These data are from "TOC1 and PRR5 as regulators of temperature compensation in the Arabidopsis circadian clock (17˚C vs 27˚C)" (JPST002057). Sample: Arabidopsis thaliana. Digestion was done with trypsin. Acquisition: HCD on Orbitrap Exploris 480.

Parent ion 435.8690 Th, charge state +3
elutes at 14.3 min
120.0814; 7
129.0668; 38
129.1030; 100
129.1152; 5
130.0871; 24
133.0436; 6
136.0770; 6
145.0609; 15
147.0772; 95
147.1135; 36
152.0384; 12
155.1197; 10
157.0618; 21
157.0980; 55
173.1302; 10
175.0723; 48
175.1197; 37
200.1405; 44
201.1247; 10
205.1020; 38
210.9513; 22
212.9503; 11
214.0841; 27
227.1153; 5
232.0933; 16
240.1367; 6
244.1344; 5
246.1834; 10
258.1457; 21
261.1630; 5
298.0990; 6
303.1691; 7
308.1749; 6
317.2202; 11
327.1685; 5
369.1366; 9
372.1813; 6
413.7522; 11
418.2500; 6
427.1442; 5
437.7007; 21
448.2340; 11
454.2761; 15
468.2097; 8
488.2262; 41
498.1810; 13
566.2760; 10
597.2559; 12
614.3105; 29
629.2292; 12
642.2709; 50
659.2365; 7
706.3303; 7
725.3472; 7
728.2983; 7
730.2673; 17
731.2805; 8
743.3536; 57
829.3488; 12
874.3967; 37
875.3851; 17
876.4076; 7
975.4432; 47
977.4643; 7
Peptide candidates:
- SSGVTMEC[Carbamidomethyl]HAVK - 0.99
Modifications: carbamidomethylation on C8
Molecular formula: C52H88N16O19S2
Precursor error: -0.1 ppm
Matched intensity: 64%
Observed mass: 1304.585 Da
Matched peaks: 129.1030: y1-18 | 130.0871: y1-17 | 133.0436: immonium C(cam) | 145.0609: int SG | 147.0772: a2 | 147.1135: y1 | 157.0618: b2-18 | 157.0980: int GV | 173.1302: int VT-28 | 175.0723: b2 | 201.1247: int VT | 214.0841: b3-18 | 232.0933: b3 | 240.1367: int GVT-18 | 246.1834: y2 | 258.1457: int GVT | 298.0990: int C[Carbamidomethyl]H | 308.1749: int HAV | 317.2202: y3 | 369.1366: int C[Carbamidomethyl]HA | 372.1813: y6^2 | 427.1442: int EC[Carbamidomethyl]H | 437.7007: y7^2 | 454.2761: y4 | 488.2262: y8^2 | 498.1810: int EC[Carbamidomethyl]HA | 566.2760: y10^2 | 614.3105: y5 | 725.3472: y6-18 | 743.3536: y6 | 874.3967: y7 | 975.4432: y8